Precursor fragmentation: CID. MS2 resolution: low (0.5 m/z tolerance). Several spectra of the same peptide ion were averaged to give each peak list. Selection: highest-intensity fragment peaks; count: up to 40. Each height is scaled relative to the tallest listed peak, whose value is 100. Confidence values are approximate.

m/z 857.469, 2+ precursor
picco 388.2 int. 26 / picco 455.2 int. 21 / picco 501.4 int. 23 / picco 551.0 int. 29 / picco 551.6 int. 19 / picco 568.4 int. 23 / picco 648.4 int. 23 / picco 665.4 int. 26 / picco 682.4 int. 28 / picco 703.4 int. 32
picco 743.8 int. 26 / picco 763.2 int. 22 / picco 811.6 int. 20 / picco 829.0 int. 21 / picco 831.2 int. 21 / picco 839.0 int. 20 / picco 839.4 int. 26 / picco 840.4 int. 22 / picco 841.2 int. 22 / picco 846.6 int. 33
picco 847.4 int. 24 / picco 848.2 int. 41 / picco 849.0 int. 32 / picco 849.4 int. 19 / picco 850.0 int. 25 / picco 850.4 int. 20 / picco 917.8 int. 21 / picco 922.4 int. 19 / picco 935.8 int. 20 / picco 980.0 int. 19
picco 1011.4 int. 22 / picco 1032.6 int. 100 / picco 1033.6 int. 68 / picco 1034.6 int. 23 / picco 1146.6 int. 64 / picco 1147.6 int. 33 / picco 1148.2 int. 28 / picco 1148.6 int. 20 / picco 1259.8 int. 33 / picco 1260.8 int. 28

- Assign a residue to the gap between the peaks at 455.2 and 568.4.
  Subtraction gives 113.2, which matches the residue mass of leucine or isoleucine (L/I) (113.1).

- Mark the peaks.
  388.2 (y3 +NVR), 501.4 (y4 +L), 703.4 (y6 +TT), 1032.6 (y9 +PTM), 1146.6 (y10 +N), 1259.8 (y11 +L), 455.2 (b4), 568.4 (b5 +L), 682.4 (b6 +N), 665.4 (b6-NH3), 848.2 (prec-H2O^2), 1033.6 (y9 isotope), 1147.6 (y10 isotope), 1260.8 (y11 isotope)

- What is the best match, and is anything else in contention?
  1) NLQVLNPTMTTLNVR (confidence 99%)

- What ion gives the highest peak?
  At m/z 1032.6: y9, corresponding to the last 9 residues (PTMTTLNVR), charge 1+.